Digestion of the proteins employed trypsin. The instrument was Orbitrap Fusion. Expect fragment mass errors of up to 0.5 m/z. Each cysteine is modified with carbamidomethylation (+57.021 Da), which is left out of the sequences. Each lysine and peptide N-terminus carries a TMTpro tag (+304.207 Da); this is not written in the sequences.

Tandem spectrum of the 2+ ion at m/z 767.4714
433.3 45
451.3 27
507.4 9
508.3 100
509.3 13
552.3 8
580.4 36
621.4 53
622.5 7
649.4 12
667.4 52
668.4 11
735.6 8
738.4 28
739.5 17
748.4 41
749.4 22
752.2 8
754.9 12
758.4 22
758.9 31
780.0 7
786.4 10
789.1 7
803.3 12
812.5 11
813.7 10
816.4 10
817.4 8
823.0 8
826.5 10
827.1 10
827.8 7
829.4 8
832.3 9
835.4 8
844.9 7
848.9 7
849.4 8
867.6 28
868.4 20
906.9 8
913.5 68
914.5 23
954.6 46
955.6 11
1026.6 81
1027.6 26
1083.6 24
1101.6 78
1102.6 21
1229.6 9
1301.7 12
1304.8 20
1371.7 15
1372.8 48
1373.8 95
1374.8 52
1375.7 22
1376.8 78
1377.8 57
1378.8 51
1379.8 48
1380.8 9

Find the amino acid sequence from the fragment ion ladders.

The precursor, m/z 767.4714 with charge state 2+, has neutral mass 1532.928 Da.

y series, reading in from the C-terminus, initial value water plus a proton (19.018):
y1 451.3: +432.3 = K(+304.21)
y2 508.3: +57.0 = G
y3 621.4: +113.1 = L/I
y5 867.6: +246.2 = a gap (could be D + M, or F + V, or M(+15.99) + V, in either order)
y6 954.6: +87.0 = S
y7 1101.6: +147.0 = F
Taking the last y ion from MH+ leaves 432.3 = Q with the terminal +304.21

We read the b series from the N-terminus, starting from a proton (1.007):
b1 433.3: +432.3 = Q with the terminal +304.21
b2 580.4: +147.1 = F
b3 667.4: +87.0 = S
b5 913.5: +246.1 = a gap (could be D + M, or F + V, or M(+15.99) + V, in either order)
b6 1026.6: +113.1 = L/I
b7 1083.6: +57.0 = G
(MH+ - H2O) less the final b ion: 432.3 = K(+304.21)

That gives QFS[246.1]LGK; these steps do not settle the rest. Each L may be isoleucine.

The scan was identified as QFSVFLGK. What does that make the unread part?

246.1 Da is VF, whose residues add up to 246.137.
The peptide's calculated mass is 1532.921 Da.

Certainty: very strong
Identified fragments: y2 (508.3), b6 (1026.6), y7 (1101.6), b5 (913.5), y3 (621.4), b3 (667.4), y6 (954.6), b1 (433.3), b4-18 (748.4), b2 (580.4), parent-18^2 (758.9), y5 (867.6), a4 (738.4), y1 (451.3), b6 iso1 (1027.6), b7 (1083.6), b5 iso1 (914.5), y7 iso1 (1102.6), y5 iso1 (868.4), y2 iso1 (509.3), b3-18 (649.4), y6 iso1 (955.6), b3 iso1 (668.4), a2 (552.3), y3 iso1 (622.5)